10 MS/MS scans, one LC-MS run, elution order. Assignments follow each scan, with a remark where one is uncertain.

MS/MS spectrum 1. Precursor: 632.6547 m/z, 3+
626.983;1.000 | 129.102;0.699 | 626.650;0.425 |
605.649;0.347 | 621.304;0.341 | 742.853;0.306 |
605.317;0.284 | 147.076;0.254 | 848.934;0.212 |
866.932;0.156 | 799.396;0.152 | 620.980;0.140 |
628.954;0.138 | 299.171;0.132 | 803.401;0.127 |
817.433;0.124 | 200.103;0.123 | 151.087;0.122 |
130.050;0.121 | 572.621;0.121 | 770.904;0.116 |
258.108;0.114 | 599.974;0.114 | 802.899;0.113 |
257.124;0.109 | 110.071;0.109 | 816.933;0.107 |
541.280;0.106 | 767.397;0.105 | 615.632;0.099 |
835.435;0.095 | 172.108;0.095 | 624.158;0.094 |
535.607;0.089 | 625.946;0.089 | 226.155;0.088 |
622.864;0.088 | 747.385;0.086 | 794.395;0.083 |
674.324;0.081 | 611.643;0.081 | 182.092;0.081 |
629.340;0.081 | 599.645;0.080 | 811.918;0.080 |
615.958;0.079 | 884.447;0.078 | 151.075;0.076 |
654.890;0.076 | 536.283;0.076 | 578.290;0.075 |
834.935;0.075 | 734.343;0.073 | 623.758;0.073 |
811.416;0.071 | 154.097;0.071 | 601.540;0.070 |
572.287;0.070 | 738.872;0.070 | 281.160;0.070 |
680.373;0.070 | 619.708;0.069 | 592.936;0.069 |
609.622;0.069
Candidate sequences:
1) QAVLHM[Oxidation]EQRKQQQQQ [0.99]
Formula: C77H130N28O26S | Calculated mass: 1894.9432 Da | Precursor neutral mass: 1894.942 Da
Peak identities: 626.983 p-17^3, 626.650 p-18^3, 742.853 y11^2, 147.076 y1, 848.934 y13^2, 866.932 b14-17^2, 799.396 y12^2, 299.171 b3, 803.401 b13-17^2 M+1, 817.433 y13-64^2 M+1, 200.103 b2, 130.050 y1-17, 258.108 y2-17, 802.899 b13-17^2, 257.124 y2-18, 110.071 immonium H, 816.933 y13-64^2, 767.397 y12-64^2, 172.108 a2, 747.385 b12^2, 674.324 y10^2, 182.092 b2-18, 811.918 b13^2 M+1, 884.447 y14^2, 536.283 y8^2, 734.343 y11-17^2, 811.416 b13^2, 738.872 b12-17^2, 281.160 b3-18

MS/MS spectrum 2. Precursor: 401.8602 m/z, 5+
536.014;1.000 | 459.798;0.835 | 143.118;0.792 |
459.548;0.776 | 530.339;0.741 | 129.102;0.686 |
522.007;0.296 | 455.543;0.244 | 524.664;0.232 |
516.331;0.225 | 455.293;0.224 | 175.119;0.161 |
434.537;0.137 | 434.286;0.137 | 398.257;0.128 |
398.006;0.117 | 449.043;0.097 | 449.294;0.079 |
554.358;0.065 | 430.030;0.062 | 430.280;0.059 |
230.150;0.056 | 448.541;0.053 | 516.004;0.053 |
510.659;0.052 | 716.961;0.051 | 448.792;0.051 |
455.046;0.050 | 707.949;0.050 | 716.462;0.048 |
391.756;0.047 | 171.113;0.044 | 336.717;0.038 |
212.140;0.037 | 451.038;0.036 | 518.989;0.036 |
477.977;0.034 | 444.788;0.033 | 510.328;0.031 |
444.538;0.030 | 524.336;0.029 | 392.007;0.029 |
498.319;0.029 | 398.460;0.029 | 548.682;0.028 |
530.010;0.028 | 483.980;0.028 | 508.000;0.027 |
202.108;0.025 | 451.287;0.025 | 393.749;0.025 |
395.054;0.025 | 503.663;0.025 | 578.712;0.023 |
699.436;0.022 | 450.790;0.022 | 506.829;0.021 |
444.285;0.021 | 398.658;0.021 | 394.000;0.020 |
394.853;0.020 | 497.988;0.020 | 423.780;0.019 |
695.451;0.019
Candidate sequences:
1) GITKPAIRRLARRGGVKR [0.90]
Formula: C86H161N35O20 | Calculated mass: 2004.2657 Da | Precursor neutral mass: 2004.265 Da
Peak identities: 536.014 y14^3, 143.118 a2, 175.119 y1, 398.257 p-18^5, 171.113 b2, 336.717 y6^2, 498.319 y9-17^2, 398.460 p-18^5 M+1, 503.663 y13^3, 578.712 y15^3, 506.829 y9^2, 398.658 p-18^5 M+2

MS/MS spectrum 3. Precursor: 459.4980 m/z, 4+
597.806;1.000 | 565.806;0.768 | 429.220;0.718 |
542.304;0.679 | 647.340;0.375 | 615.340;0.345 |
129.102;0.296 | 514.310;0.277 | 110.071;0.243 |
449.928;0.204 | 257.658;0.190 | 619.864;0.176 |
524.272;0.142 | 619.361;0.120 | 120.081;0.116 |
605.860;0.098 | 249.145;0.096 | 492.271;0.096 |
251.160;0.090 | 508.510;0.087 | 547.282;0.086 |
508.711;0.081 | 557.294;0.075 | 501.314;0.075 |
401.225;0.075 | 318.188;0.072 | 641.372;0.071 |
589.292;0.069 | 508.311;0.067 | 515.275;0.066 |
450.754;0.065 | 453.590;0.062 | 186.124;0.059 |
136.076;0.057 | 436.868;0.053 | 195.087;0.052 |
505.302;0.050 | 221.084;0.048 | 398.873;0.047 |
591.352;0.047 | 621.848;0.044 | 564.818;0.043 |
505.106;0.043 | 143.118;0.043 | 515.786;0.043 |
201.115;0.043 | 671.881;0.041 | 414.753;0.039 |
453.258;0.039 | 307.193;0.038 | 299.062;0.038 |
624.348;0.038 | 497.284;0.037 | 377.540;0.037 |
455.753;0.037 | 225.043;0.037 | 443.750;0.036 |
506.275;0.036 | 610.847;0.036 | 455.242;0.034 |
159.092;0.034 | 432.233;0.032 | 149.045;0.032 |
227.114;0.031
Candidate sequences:
1) SRGQIVFM[Oxidation]NREPKRT [0.90]
Formula: C77H131N27O23S | Calculated mass: 1833.9632 Da | Precursor neutral mass: 1833.963 Da
Peak identities: 597.806 y9^2, 565.806 y9-64^2, 429.220 b4, 542.304 b5, 647.340 y10^2, 615.340 y10-64^2, 514.310 a5, 524.272 y8^2, 120.081 immonium F, 492.271 y8-64^2, 251.160 y4^2, 501.314 y4, 401.225 a4, 641.372 b6, 589.292 y9-17^2, 450.754 y7^2, 398.873 y9^3, 624.348 b6-17, 455.242 p-17^4, 227.114 b2-17

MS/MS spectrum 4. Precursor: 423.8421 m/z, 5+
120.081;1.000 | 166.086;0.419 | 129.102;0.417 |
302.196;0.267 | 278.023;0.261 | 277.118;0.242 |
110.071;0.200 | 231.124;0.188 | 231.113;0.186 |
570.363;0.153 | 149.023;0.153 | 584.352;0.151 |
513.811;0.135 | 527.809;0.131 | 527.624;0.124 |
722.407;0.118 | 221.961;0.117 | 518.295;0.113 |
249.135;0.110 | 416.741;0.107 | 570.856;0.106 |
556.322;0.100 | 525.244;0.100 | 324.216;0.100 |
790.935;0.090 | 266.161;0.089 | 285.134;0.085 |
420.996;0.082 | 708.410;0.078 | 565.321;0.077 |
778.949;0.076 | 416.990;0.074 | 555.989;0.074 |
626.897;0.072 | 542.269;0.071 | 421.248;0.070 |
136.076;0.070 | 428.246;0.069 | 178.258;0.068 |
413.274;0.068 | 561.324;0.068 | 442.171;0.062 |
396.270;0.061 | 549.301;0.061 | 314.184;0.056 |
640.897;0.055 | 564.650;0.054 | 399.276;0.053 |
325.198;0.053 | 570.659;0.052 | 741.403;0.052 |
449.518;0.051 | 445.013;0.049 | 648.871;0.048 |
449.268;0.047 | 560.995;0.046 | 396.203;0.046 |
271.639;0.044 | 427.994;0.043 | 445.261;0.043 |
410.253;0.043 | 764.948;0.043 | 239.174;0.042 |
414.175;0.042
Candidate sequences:
1) KHFELGGDKKRKGQVIQF [0.60]
Precursor neutral mass: 2114.174 Da
Peak identities: 120.081 immonium F, 166.086 y1, 277.118 y2-17, 110.071 immonium H, 722.407 y13-17^2, 249.135 b2-17, 525.244 b4-17, 266.161 b2, 778.949 y14-17^2, 542.269 b4, 314.184 int(KGQ), 396.203 b3-17, 271.639 b4^2, 414.175 int(HFE)

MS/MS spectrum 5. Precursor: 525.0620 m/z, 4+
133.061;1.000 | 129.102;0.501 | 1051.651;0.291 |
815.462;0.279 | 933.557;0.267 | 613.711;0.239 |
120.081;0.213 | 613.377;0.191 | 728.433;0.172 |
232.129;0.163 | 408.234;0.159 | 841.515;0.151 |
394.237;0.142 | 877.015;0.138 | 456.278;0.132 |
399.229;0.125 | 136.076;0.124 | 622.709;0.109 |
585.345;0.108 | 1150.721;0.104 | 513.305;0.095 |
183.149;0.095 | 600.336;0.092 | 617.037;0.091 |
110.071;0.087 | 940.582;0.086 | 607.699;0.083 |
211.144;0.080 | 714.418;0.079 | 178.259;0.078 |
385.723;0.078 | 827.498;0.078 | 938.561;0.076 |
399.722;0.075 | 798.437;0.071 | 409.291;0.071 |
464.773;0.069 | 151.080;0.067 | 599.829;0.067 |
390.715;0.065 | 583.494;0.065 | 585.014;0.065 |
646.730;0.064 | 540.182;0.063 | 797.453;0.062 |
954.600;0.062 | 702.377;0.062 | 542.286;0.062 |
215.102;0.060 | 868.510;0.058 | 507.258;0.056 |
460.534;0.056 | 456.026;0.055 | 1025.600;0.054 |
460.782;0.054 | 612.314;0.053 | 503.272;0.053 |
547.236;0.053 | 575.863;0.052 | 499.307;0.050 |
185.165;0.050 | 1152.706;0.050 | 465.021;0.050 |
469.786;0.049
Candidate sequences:
1) KSKEQLTPLIKKAGTELVN [0.90]
Formula: C93H165N25O29 | Calculated mass: 2096.2205 Da | Precursor neutral mass: 2096.219 Da
Peak identities: 133.061 y1, 815.462 b7, 933.557 b17^2, 232.129 y2, 408.234 b7^2, 877.015 b16^2, 399.229 b7-18^2, 622.709 b17^3, 585.345 y16^3, 513.305 b9^2, 714.418 b6, 399.722 b7-17^2, 798.437 b7-17, 585.014 b16^3, 797.453 b7-18, 215.102 y2-17, 868.510 b16-17^2, 1025.600 b9

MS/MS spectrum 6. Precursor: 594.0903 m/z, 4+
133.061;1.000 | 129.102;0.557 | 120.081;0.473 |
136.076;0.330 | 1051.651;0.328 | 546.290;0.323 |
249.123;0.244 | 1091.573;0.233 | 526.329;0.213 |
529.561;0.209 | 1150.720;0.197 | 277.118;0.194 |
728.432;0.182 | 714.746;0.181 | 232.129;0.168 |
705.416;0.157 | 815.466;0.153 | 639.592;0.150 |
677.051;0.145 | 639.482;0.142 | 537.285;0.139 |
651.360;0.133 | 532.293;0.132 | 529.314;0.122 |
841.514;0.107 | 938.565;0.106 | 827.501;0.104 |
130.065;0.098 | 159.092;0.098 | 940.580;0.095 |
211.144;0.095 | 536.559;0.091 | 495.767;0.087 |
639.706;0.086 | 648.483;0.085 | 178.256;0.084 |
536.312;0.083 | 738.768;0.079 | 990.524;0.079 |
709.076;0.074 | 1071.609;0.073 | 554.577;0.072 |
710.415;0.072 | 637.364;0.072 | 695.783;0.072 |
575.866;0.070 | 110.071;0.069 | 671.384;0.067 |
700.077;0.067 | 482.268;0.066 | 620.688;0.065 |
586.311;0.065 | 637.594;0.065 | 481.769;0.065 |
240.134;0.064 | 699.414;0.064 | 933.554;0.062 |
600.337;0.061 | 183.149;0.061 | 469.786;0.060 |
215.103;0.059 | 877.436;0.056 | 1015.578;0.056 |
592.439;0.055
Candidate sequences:
1) FEKSKEQLTPLIKKAGTELVN [0.90]
Formula: C107H181N27O33 | Calculated mass: 2372.3315 Da | Precursor neutral mass: 2372.332 Da
Peak identities: 133.061 y1, 120.081 immonium F, 546.290 b9^2, 249.123 a2, 1091.573 b9, 277.118 b2, 714.746 b19^3, 232.129 y2, 677.051 b18^3, 537.285 b9-18^2, 651.360 b11^2, 211.144 int(PL), 495.767 b8^2, 990.524 b8, 1071.609 b19^2, 183.149 int(PL-28), 215.103 y2-17, 877.436 b7

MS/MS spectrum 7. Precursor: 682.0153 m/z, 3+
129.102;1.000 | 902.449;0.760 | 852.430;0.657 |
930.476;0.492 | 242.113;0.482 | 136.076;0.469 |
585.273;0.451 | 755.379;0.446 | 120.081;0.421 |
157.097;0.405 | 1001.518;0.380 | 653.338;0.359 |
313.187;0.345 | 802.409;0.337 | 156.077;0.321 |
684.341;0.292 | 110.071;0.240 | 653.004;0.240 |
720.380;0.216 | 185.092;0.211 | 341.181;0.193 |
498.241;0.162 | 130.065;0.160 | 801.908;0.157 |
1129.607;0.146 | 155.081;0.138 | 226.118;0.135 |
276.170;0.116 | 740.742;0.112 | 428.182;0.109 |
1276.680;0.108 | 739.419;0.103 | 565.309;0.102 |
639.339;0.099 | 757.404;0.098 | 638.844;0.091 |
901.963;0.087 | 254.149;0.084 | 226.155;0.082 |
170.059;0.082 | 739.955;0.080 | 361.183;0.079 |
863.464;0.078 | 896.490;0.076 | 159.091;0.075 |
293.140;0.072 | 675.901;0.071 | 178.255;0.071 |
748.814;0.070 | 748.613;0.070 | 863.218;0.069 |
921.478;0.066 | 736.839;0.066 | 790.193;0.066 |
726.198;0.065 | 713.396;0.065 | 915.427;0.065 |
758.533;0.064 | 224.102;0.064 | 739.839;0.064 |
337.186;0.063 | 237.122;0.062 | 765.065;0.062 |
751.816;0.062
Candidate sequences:
1) SPGVTYYFKVFAVSHGRE [0.99]
Formula: C96H138N24O26 | Calculated mass: 2043.0214 Da | Precursor neutral mass: 2043.024 Da
Peak identities: 902.449 y8, 852.430 y14^2, 930.476 y16^2, 242.113 b3, 136.076 immonium Y, 585.273 y5, 755.379 y7, 120.081 immonium F, 157.097 a2, 1001.518 y9, 653.338 y17^3 M+1, 313.187 a4, 684.341 y6, 110.071 immonium H, 653.004 y17^3, 720.380 y12^2, 185.092 b2, 341.181 b4, 498.241 y4, 801.908 y13^2, 1129.607 y10, 155.081 int(PG), 276.170 int(FK), 428.182 int(TYY), 1276.680 y11, 565.309 y10^2, 638.844 y11^2, 901.963 y15^2, 254.149 int(PGV), 361.183 y3, 293.140 y5^2, 921.478 y16-18^2, 915.427 b8, 224.102 b3-18

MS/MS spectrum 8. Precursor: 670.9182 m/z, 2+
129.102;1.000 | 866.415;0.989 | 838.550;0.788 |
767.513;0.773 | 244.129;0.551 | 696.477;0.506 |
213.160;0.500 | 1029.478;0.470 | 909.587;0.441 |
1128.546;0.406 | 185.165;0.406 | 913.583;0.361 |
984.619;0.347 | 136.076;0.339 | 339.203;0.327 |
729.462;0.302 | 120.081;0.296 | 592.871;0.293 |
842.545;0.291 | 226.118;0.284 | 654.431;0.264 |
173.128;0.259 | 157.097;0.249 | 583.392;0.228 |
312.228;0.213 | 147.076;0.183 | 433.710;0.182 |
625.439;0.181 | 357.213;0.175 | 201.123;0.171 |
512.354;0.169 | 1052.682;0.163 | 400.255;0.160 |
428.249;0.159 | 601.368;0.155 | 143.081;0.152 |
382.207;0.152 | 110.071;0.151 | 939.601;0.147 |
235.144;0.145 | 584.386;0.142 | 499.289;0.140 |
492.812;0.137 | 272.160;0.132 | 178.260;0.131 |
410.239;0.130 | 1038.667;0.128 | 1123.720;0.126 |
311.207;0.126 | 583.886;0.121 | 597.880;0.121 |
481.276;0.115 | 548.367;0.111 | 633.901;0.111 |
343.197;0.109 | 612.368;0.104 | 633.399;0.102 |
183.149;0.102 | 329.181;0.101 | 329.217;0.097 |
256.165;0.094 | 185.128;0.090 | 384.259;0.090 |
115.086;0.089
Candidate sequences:
1) GVSLAALKKALAAAG [0.99]
Formula: C60H109N17O17 | Calculated mass: 1339.8187 Da | Precursor neutral mass: 1339.822 Da
Peak identities: 129.102 a2, 244.129 b3, 913.583 y10, 984.619 y11, 339.203 b4-18, 729.462 y8, 592.871 y13^2, 842.545 y9, 226.118 b3-18, 157.097 b2, 147.076 y2, 357.213 b4, 1052.682 b11, 400.255 a5, 428.249 b5, 601.368 y7, 939.601 b10, 499.289 b6, 492.812 y11^2, 272.160 int(SLA), 410.239 b5-18, 1123.720 b12, 597.880 b13^2, 481.276 b6-18, 633.901 b14^2 M+1, 343.197 int(SLAA), 612.368 b7, 633.399 b14^2, 329.217 a4, 256.165 int(LAA), 384.259 int(AALK)

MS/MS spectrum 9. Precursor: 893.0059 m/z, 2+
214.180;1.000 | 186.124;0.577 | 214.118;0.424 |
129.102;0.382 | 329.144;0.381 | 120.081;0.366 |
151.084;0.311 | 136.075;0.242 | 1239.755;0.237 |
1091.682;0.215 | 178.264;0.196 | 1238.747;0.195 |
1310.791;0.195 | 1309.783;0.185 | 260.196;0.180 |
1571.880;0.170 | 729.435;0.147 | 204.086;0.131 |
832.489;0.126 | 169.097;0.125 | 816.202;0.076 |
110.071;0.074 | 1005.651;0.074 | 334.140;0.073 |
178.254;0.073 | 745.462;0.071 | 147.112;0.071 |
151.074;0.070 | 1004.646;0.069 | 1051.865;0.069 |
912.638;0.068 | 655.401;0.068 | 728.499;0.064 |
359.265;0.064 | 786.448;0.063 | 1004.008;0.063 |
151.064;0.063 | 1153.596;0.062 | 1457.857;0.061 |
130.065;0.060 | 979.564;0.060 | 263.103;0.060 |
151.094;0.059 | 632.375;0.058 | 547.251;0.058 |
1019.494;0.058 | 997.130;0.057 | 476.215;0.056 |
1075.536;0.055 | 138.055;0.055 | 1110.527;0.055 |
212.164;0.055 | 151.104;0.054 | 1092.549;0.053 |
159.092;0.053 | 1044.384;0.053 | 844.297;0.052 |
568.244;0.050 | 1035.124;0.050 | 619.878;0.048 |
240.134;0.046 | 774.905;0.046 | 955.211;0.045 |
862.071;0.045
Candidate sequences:
1) NVDFAFSLYKQLVLK [0.99]
Formula: C86H133N19O22 | Calculated mass: 1783.9873 Da | Precursor neutral mass: 1783.997 Da
Peak identities: 186.124 a2, 214.118 b2, 129.102 y1-18, 329.144 b3, 120.081 immonium F, 136.075 immonium Y, 1239.755 y10 M+1, 1091.682 y9, 1238.747 y10, 1310.791 y11 M+1, 1309.783 y11, 260.196 y2, 1571.880 y13, 1005.651 y8 M+1, 334.140 int(DFA), 147.112 y1, 1004.646 y8, 655.401 y11^2, 728.499 y6, 359.265 y3, 786.448 y13^2, 263.103 int(DF), 547.251 b5, 476.215 b4, 619.878 y10^2

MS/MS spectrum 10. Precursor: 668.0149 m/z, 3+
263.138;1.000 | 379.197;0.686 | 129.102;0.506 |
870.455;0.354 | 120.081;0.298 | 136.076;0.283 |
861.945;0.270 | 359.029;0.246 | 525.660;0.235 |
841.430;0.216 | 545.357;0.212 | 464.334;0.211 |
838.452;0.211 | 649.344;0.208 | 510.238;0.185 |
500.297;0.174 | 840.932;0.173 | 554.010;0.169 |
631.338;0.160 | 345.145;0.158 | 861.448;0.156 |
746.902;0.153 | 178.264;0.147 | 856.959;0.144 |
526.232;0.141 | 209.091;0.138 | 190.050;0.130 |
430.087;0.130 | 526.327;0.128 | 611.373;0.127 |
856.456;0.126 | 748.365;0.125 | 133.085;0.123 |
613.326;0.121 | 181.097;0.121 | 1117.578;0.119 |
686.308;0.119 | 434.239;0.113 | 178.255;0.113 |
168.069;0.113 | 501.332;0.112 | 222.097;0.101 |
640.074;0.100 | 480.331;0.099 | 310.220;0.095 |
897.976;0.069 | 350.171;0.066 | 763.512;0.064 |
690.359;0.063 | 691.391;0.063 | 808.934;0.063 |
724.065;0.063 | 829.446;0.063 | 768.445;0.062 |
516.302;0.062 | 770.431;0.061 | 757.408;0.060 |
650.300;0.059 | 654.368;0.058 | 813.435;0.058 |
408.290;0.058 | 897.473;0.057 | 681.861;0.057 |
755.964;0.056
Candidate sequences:
1) [Gln->pyro-Glu]-QPLGMISLM[Oxidation]KRPPGFSPF [0.90]
Formula: C93H144N22O23S2 | Calculated mass: 2001.0216 Da | Precursor neutral mass: 2001.023 Da
Peak identities: 263.138 y2, 379.197 b4, 870.455 b16^2, 120.081 immonium F, 861.945 b16-17^2, 841.430 y15^2 M+1, 510.238 b5, 840.932 y15^2, 861.448 b16-18^2, 746.902 y13^2, 209.091 b2, 748.365 y7, 181.097 a2, 897.976 y16^2 M+1, 350.171 y3, 690.359 y12^2, 808.934 y15-64^2, 897.473 y16^2

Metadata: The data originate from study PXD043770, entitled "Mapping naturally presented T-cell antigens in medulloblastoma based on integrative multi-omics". In terms of species, the sample is from Homo sapiens. Sample details: material: brain tumor tissue; clinical group: medulloblastoma; extract: HLA class II immunoprecipitation (Tü39 and L243). No protease step here; the peptides were measured undigested. Mass spectrometer Orbitrap Fusion Lumos, fragmentation HCD.